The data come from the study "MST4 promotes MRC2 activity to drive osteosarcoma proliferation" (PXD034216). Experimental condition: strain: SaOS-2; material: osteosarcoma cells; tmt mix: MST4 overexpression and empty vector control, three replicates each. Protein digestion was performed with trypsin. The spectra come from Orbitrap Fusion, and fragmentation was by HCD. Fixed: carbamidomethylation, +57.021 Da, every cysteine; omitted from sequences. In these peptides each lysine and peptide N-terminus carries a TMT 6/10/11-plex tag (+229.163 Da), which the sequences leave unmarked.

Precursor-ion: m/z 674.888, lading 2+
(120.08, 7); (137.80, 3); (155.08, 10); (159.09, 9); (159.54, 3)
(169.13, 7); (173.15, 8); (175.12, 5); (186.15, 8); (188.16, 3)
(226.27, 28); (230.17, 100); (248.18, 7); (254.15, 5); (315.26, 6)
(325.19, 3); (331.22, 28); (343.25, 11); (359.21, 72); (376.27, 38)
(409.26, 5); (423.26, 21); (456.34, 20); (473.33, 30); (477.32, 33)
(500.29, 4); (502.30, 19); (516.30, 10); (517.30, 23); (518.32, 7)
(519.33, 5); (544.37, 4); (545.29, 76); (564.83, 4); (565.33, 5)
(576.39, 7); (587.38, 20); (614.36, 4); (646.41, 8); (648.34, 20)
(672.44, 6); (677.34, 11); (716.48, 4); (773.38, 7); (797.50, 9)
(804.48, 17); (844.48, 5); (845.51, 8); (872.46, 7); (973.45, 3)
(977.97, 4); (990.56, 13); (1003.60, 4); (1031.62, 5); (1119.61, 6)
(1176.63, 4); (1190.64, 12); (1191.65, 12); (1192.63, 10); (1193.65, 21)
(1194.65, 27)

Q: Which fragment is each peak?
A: 376.27 -> y1 +K; 477.32 -> y2 +T; 576.39 -> y3 +V; 804.48 -> y5 +MP; 990.56 -> y6 +W; 359.21 -> b1 +E; 545.29 -> b2 +W; 773.38 -> b4 +MP; 872.46 -> b5 +V; 331.22 -> a1; 517.30 -> a2; 648.34 -> a3; 159.09 -> W immonium; 230.17 -> cleaved tag

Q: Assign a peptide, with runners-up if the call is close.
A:
#1 EWMPVTK (prob. 0.95)

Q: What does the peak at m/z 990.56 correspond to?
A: Peak m/z 990.56 -> y6: the last 6 residues (WMPVTK), charge 1+.

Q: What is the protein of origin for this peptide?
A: Small ribosomal subunit protein uS5 (RPS2, P15880), residues 59 to 65.

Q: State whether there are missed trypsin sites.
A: No missed cleavages.

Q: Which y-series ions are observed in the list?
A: y1, y2, y3, y5 and y6.